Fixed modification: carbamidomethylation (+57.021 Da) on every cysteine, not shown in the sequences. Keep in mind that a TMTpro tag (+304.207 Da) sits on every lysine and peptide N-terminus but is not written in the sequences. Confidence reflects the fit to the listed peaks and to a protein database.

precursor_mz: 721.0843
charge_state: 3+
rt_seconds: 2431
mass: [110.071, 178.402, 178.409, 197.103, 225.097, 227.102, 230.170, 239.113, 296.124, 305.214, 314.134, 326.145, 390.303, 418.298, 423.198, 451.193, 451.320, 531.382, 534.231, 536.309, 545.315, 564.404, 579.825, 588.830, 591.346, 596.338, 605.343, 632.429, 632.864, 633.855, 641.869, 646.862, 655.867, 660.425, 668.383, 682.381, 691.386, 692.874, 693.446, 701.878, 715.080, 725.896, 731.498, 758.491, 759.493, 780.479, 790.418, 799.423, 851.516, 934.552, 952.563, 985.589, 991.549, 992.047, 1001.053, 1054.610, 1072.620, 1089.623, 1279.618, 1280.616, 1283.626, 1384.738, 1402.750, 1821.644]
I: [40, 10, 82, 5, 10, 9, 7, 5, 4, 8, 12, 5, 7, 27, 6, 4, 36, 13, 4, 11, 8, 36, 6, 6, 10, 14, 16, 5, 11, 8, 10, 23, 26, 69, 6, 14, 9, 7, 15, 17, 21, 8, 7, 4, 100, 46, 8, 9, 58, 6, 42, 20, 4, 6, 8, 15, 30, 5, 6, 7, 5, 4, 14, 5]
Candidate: ILEVPESHTASELK
Conf.: 0.99
Could also be: n/a
Modifications: only the fixed ones
Molecular formula: C84[13C]14H163N19[15N]4O30
Monoisotopic mass: 2160.2287 Da
Error: +1.1 ppm
Backbone bonds with an ion: 12 of 13
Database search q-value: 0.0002
Protein: Meiosis regulator and mRNA stability factor 1 (MARF1, Q9Y4F3)
Species: Homo sapiens
Order not shown by the fragments: P5-E6
Peak assignments: 110.071 -> H immonium; 197.103 -> int. SH-CO; 225.097 -> int. SH; 227.102 -> int. PE; 239.113 -> int. HT; 296.124 -> int. PES-H2O; 305.214 -> whole tag; 314.134 -> int. PES; 326.145 -> int. SHT; 390.303 -> a1; 418.298 -> b1; 451.193 -> int. PESH; 451.320 -> y1; 531.382 -> b2; 536.309 -> y7-H2O²⁺; 545.315 -> y7²⁺; 564.404 -> y2; 579.825 -> y8-H2O²⁺; 588.830 -> y8²⁺; 596.338 -> b8-H2O²⁺; 605.343 -> b8²⁺; 632.429 -> a3; 646.862 -> b9-H2O²⁺; 655.867 -> b9²⁺; 660.425 -> b3; 682.381 -> b10-H2O²⁺; 691.386 -> b10²⁺; 692.874 -> y10-H2O²⁺; 693.446 -> y3; 701.878 -> y10²⁺; 715.080 -> precursor-H2O³⁺; 725.896 -> b11-H2O²⁺; 731.498 -> a4; 759.493 -> b4; 780.479 -> y4; 790.418 -> b12-H2O²⁺; 799.423 -> b12²⁺; 851.516 -> y5; 934.552 -> y6-H2O; 952.563 -> y6; 985.589 -> b6; 1054.610 -> b7-H2O; 1072.620 -> b7; 1089.623 -> y7; 1384.738 -> y10-H2O; 1402.750 -> y10

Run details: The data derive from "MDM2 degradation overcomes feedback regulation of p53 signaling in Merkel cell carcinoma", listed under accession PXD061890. This one is from Homo sapiens. enzyme=trypsin. Spectra from Orbitrap Fusion Lumos, fragmentation method HCD.